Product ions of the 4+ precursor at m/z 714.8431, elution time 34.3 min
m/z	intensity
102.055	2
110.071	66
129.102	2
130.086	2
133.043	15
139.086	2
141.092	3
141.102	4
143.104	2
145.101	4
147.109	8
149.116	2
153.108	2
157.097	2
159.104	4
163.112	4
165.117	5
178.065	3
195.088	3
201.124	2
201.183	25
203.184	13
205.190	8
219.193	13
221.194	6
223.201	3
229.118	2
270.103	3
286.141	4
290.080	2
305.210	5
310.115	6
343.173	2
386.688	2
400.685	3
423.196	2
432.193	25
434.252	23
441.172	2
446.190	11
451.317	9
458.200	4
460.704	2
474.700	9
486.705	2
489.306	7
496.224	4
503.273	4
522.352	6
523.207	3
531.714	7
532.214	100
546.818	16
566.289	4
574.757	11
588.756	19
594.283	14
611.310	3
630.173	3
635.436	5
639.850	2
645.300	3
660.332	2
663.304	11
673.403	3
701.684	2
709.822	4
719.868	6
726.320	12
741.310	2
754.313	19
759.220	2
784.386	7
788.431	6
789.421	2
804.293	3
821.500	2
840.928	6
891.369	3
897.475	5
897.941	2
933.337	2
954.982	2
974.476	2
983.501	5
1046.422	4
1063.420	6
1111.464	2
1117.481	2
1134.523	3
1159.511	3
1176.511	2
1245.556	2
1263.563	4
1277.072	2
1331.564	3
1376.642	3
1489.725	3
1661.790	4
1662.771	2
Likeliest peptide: [iTRAQ8plex]-EC[Carbamidomethyl]C[Carbamidomethyl]HGDLLEC[Carbamidomethyl]ADDRADLAK[iTRAQ8plex] - 0.99
Chemical formula: C102[13C]14H190N34[15N]2O41S3 | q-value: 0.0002 | Neutral mass: 2855.343 Da | Residues the ladder does not order: A11-D12, A15-D16
Fragment ions: {"102.055": "Imm-E", "110.071": "Imm-H", "133.043": "Imm-C(cam)", "195.088": "internal-HG", "201.124": "internal-DL-CO", "229.118": "internal-DL", "286.141": "internal-GDL", "290.080": "internal-EC[Carbamidomethyl]", "305.210": "cleaved tag", "310.115": "internal-HGD", "343.173": "internal-DRA", "423.196": "internal-HGDL", "434.252": "b1", "446.190": "b4++", "451.317": "y1", "458.200": "internal-ADDR", "474.700": "b5++", "489.306": "y6++", "522.352": "y2", "523.207": "b6-H2O++", "532.214": "b6++", "546.818": "y7++", "566.289": "a2", "588.756": "b7++", "594.283": "b2", "635.436": "y3", "639.850": "y9++", "645.300": "b8++", "701.684": "y16+++", "709.822": "b9++", "719.868": "y10++", "726.320": "a3", "741.310": "b16+++", "754.313": "b3", "784.386": "y11++", "821.500": "y5", "840.928": "y12++", "891.369": "b4", "897.475": "y13++", "954.982": "y14++", "983.501": "y15++", "1063.420": "b6", "1111.464": "b16++", "1176.511": "b7"}

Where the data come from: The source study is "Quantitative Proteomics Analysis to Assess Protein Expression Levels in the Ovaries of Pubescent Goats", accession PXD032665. Biological source: Capra hircus. Sample details: strain: Anhui white goat; material: ovary; itraq mix: prepubertal and pubertal ovaries. The proteins were cleaved with trypsin. The data come from Q Exactive HF.